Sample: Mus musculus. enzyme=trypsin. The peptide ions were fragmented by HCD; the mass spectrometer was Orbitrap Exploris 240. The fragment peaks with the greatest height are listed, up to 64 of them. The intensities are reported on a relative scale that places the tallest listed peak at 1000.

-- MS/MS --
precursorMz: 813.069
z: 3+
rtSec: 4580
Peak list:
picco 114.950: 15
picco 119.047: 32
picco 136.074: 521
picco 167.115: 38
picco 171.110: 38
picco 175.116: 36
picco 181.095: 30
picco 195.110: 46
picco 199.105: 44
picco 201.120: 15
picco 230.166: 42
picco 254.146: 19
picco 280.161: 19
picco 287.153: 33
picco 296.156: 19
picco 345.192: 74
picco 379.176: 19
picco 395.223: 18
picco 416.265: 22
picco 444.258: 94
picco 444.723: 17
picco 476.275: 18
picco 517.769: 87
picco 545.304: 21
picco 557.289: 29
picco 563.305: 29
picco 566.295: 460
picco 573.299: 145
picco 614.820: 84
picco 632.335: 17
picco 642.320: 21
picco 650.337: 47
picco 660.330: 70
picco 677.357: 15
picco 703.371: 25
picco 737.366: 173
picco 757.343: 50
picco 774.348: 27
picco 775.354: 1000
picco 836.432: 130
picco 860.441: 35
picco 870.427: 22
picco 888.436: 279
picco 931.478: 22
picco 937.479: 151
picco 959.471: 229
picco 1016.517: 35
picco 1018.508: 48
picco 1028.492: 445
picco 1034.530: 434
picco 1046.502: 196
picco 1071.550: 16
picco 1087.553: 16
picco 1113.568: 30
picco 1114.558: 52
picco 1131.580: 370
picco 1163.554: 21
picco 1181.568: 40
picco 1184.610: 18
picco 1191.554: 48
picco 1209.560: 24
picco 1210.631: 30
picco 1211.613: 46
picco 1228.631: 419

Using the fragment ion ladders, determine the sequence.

Precursor at m/z 813.069 and 3+, hence neutral mass 2436.185 Da.

y series read C-terminus first; origin at water plus a proton (19.018):
y1 175.116: +156.098 = R
y 476.275: +301.159 = a gap of unknown composition
y 563.305: +87.030 = S
y 650.337: +87.032 = S
y 737.366: +87.029 = S
y 836.432: +99.066 = V
y 937.479: +101.047 = T
y 1034.530: +97.051 = P
y 1131.580: +97.050 = P
y 1228.631: +97.051 = P
Going from the last y ion to the whole peptide (MH+): 1208.56 = a gap of unknown composition

Beginning at a proton (1.007), read the b ions from the N-terminus:
b1 345.192: +344.185 = D with the terminal +229.16
b2 444.258: +99.066 = V
b3 573.299: +129.041 = E
b4 660.330: +87.031 = S
b5 775.354: +115.024 = D
b6 888.436: +113.082 = L/I
b7 959.471: +71.035 = A
b8 1046.502: +87.031 = S
b9 1209.560: +163.058 = Y

These steps get as far as (tmt)-DVESDLASYPPPTVSSS(301.159 Da)R, leaving the gaps open. Each L may be isoleucine.

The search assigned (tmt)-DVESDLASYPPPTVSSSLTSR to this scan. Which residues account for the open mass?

The gap of 301.159 is LTS, calculated 301.164.
Peptide mass: 2436.222 Da (calculated).

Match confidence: near certain
Interpreted peaks:
175.116 y1
476.275 y4
563.305 y5
650.337 y6
737.366 y7
836.432 y8
937.479 y9
1034.530 y10
517.769 y10^2
1131.580 y11
566.295 y11^2
1228.631 y12
614.820 y12^2
345.192 b1
444.258 b2
573.299 b3
660.330 b4
775.354 b5
888.436 b6
959.471 b7
1046.502 b8
1209.560 b9
1016.517 y10-18
1113.568 y11-18
1114.558 y11-17
557.289 y11-18^2
1210.631 y12-18
1211.613 y12-17
642.320 b4-18
757.343 b5-18
870.427 b6-18
1028.492 b8-18
1191.554 b9-18
416.265 a2
545.304 a3
632.335 a4
860.441 a6
931.478 a7
1018.508 a8
1181.568 a9
167.115 int. PP-28
171.110 int. PT-28
181.095 int. PT-18
195.110 int. PP
199.105 int. PT
201.120 int. TV
296.156 int. PPT
395.223 int. PPTV
136.074 imm Y
230.166 cleaved tag